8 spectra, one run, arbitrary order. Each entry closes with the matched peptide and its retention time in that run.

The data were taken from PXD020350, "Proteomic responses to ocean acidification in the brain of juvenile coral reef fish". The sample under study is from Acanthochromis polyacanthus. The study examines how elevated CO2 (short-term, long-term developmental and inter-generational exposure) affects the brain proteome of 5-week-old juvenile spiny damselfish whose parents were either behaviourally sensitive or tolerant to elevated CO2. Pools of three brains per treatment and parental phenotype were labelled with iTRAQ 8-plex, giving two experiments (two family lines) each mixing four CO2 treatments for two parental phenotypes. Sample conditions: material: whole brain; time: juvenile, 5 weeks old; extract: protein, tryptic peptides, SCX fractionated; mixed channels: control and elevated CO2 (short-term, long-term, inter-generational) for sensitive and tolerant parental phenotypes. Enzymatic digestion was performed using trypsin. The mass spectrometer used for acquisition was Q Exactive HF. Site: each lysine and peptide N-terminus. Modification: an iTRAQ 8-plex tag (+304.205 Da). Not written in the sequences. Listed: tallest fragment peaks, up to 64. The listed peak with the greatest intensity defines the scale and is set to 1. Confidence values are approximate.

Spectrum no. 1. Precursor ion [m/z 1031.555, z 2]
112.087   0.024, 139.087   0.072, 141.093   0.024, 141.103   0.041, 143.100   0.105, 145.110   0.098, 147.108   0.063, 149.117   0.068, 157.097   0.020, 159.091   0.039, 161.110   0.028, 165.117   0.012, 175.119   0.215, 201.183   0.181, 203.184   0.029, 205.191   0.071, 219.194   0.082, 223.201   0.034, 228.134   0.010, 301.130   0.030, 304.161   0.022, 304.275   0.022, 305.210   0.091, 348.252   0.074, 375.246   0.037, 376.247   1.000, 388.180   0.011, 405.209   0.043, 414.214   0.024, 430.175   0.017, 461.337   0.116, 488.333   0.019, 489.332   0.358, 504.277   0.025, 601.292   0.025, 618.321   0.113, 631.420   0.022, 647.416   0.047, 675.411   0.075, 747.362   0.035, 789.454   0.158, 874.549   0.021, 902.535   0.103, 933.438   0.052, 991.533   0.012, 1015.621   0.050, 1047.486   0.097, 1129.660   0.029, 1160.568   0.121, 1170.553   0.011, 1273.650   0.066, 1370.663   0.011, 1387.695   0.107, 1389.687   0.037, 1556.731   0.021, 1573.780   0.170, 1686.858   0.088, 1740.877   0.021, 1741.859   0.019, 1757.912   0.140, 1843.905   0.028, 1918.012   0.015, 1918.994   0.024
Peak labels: b(1) at 376.247, b(2) at 489.332, y(1) at 175.119, y(12) at 1573.780, b(4) at 789.454, y(9) at 1160.568, a(2) at 461.337, y(5) at 618.321, y(11) at 1387.695, b(5) at 902.535, y(8) at 1047.486, whole tag at 305.210, y(13) at 1686.858, b(3) at 675.411, a(1) at 348.252, y(10) at 1273.650, y(7) at 933.438, b(6) at 1015.621, a(3) at 647.416, y(3) at 405.209, W immonium at 159.091, y(6) at 747.362, int WN at 301.130, b(7) at 1129.660, y(5)-NH3 at 601.292, y(4) at 504.277, R-NH3 immonium at 112.087, int IWN at 414.214, y(2) at 304.161, a(5) at 874.549, y(11)-NH3 at 1370.663, y(3)-NH3 at 388.180, int NI at 228.134
ID: AIWNIINWENVTER (almost certain)
RT (min): 41.2

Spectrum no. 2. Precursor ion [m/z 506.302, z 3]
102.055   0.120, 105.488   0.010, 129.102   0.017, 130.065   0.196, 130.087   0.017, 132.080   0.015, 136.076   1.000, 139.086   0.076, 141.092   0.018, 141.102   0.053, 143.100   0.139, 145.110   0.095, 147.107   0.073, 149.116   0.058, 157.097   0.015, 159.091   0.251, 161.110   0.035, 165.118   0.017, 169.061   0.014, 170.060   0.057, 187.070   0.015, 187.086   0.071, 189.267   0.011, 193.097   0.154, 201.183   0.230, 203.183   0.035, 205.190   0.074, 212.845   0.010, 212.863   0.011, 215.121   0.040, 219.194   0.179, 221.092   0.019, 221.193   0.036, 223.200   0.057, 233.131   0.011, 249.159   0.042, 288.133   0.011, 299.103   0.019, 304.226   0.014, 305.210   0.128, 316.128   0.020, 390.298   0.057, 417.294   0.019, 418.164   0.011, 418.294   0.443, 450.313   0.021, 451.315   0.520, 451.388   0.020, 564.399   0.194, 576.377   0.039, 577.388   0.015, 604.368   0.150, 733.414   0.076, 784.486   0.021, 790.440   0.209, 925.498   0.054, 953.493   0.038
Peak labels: Y immonium at 136.076, y(1) at 451.315, b(1) at 418.294, W immonium at 159.091, b(4) at 790.440, y(2) at 564.399, int GY-CO at 193.097, b(2) at 604.368, whole tag at 305.210, E immonium at 102.055, b(3) at 733.414, a(1) at 390.298, a(5) at 925.498, a(2) at 576.377, b(5) at 953.493, y(4) at 784.486, int WE at 316.128, int GY at 221.092, int EG at 187.070, int EG-H2O at 169.061, int WE-CO at 288.133
ID: LWEGYLK (almost certain)
RT (min): 29.7

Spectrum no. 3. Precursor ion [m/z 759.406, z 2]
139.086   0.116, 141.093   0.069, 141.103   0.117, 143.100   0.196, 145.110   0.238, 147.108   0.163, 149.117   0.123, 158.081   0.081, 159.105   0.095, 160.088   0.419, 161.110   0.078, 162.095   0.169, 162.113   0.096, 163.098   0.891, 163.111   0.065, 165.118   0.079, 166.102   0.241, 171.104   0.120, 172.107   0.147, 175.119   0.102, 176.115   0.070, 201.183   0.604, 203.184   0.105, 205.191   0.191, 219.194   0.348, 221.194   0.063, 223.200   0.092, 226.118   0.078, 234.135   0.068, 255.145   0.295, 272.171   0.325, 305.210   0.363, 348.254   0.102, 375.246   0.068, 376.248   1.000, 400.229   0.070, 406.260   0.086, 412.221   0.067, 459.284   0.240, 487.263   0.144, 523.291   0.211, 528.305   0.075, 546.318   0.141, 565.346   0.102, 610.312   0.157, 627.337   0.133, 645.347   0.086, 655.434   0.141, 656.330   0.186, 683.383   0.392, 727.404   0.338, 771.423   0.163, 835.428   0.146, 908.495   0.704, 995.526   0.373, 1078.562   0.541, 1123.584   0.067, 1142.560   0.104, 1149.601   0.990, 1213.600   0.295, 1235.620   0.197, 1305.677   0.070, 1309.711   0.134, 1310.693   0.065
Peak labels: b(1) at 376.248, y(8) at 908.495, y(10)-CH4SO at 1078.562, y(6) at 683.383, y(9) at 995.526, whole tag at 305.210, precursor-CH4SO 2+ at 727.404, y(2) at 272.171, y(2)-NH3 at 255.145, b(2)-CH4SO at 459.284, b(3) at 610.312, b(5) at 835.428, y(4) at 487.263, b(3)-CH4SO at 546.318, y(10) at 1142.560, y(1) at 175.119, a(1) at 348.254, y(3) at 400.229, int QPVS at 412.221
ID: AM(+15.99)SPQPVSQPR (almost certain)
RT (min): 10.6

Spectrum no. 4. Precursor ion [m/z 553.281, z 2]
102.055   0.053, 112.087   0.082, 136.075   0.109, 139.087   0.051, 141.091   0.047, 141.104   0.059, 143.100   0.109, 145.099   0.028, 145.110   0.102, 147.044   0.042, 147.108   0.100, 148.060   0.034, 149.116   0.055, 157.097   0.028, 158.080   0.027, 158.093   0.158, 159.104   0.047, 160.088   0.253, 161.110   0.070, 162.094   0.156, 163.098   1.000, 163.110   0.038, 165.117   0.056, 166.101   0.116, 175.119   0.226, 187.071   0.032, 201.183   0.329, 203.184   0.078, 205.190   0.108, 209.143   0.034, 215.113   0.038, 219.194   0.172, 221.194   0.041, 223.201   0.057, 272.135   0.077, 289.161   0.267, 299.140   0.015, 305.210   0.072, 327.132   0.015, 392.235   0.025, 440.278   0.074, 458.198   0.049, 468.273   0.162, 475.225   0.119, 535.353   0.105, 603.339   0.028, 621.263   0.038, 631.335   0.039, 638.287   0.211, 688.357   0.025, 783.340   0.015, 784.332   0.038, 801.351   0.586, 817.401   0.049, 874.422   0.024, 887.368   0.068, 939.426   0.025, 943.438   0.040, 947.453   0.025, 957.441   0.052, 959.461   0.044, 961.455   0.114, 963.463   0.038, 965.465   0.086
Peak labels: y(3) at 289.161, y(1) at 175.119, y(6) at 638.287, b(1) at 468.273, y(1)-NH3 at 158.093, y(5) at 475.225, Y immonium at 136.075, R-NH3 immonium at 112.087, y(3)-NH3 at 272.135, a(1) at 440.278, whole tag at 305.210, E immonium at 102.055, b(4) at 817.401, y(5)-NH3 at 458.198, b(2) at 631.335, y(2)-NH3 at 215.113, y(6)-NH3 at 621.263, a(2) at 603.339, b(3) at 688.357, b(5) at 874.422
ID: YYGEGGR (almost certain)
RT (min): 10.2

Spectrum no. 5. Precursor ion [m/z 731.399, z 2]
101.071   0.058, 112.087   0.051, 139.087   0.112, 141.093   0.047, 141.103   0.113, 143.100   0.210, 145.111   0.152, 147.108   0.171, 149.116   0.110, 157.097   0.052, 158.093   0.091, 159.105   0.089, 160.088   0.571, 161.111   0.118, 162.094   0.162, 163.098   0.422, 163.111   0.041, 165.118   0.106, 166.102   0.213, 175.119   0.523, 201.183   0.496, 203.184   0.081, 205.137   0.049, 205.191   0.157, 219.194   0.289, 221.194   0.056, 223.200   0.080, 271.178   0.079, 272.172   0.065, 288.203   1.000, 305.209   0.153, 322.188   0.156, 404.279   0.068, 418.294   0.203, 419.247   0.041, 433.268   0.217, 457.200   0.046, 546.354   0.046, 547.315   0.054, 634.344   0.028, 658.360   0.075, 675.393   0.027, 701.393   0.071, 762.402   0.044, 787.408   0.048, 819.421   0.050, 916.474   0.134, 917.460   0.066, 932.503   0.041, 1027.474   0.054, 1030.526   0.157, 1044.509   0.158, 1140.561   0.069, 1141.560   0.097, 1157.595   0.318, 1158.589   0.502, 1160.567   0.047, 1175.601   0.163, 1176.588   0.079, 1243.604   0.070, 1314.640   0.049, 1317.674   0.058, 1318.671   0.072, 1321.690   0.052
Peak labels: y(2) at 288.203, y(1) at 175.119, b(7)-NH3 at 1157.595, b(1) at 418.294, y(8) at 1044.509, y(1)-NH3 at 158.093, y(2)-NH3 at 271.178, y(5) at 658.360, Q immonium at 101.071, y(8)-NH3 at 1027.474, R-NH3 immonium at 112.087, y(6) at 787.408, b(2) at 546.354, b(3) at 675.393
ID: LQEENQQLR (almost certain)
RT (min): 14.6

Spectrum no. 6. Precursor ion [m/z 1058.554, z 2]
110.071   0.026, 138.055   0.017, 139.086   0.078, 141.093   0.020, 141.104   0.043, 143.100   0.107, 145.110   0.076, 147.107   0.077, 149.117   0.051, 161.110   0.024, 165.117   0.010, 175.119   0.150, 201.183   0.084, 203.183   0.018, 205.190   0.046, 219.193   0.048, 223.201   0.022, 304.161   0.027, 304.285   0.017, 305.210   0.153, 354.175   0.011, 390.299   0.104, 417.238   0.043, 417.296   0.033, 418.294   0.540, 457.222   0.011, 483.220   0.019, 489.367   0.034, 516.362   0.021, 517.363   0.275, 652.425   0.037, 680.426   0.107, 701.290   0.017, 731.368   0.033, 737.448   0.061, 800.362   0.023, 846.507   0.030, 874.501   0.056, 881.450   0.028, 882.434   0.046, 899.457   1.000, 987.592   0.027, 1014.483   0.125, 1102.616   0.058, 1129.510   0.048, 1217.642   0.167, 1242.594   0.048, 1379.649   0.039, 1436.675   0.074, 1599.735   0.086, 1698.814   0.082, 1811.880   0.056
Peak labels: y(8) at 899.457, b(1) at 418.294, b(2) at 517.363, b(8) at 1217.642, whole tag at 305.210, y(1) at 175.119, y(9) at 1014.483, b(3) at 680.426, a(1) at 390.299, y(14) at 1599.735, y(15) at 1698.814, y(13) at 1436.675, b(4) at 737.448, b(7) at 1102.616, b(5) at 874.501, y(10) at 1129.510, y(11) at 1242.594, y(8)-NH3 at 882.434, y(12) at 1379.649, a(3) at 652.425, a(2) at 489.367, y(6) at 731.368, a(5) at 846.507, y(8)-H2O at 881.450, y(2) at 304.161, b(6) at 987.592, H immonium at 110.071, int PAGQE at 483.220, int PAGQ at 354.175, int VYGH at 457.222
ID: IVYGHLDDPAGQEIER (almost certain)
RT (min): 23.6

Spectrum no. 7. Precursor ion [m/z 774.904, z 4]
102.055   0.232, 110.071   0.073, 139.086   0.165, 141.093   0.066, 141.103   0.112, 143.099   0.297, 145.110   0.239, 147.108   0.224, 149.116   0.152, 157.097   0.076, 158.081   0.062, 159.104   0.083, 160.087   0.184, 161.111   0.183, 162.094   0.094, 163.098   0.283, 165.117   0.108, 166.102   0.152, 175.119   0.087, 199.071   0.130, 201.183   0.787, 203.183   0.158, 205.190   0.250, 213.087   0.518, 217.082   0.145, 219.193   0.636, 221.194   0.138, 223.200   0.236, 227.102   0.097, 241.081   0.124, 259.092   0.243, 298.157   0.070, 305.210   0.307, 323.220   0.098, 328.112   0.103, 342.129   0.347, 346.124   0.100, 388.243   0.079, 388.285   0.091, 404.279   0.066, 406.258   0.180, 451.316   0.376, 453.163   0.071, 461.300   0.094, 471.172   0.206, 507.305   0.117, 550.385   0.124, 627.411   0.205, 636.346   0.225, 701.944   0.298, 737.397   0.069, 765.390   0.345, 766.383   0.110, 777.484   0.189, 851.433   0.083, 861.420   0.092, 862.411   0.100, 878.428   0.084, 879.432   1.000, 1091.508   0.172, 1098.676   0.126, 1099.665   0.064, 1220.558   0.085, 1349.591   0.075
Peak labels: b(5) at 879.432, y(1) at 451.316, int PDE at 342.129, b(4) at 765.390, whole tag at 305.210, y(7) 2+ at 701.944, E immonium at 102.055, b(3) at 636.346, int PDEE at 471.172, int PPK at 627.411, b(1) at 406.258, b(7) at 1091.508, y(2) at 550.385, b(2) at 507.305, int EES-H2O at 328.112, b(5)-NH3 at 862.411, int EES at 346.124, b(5)-H2O at 861.420, b(8) at 1220.558, a(5) at 851.433, b(9) at 1349.591, a(4) at 737.397
ID: TTEENPDEESEEPPKPEVK (almost certain)
RT (min): 17.2

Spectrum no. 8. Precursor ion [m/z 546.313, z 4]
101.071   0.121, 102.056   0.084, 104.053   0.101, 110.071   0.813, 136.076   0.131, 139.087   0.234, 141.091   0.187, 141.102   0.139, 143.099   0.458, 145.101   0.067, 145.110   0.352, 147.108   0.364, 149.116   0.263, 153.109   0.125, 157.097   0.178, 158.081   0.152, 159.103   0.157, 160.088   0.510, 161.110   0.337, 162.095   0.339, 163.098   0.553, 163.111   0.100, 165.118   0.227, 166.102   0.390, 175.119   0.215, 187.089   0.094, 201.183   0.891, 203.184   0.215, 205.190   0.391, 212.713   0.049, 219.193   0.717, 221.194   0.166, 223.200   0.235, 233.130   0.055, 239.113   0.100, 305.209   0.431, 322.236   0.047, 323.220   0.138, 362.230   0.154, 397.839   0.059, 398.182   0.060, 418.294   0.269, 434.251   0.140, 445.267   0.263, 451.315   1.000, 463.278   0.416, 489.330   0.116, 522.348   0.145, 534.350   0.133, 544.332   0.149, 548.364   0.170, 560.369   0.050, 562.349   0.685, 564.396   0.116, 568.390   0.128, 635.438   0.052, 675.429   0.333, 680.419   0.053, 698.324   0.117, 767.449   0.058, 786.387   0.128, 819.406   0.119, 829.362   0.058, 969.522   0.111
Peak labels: y(1) at 451.315, H immonium at 110.071, b(3) at 562.349, whole tag at 305.209, b(2) at 463.278, b(4) at 675.429, b(2)-H2O at 445.267, b(1) at 362.230, b(3)-H2O at 544.332, y(2) at 522.348, a(3) at 534.350, Y immonium at 136.076, E immonium at 102.056, int PYH at 398.182, y(5) at 767.449, y(4) at 680.419
ID: GTVILPYHTESGTAK (almost certain)
RT (min): 19.5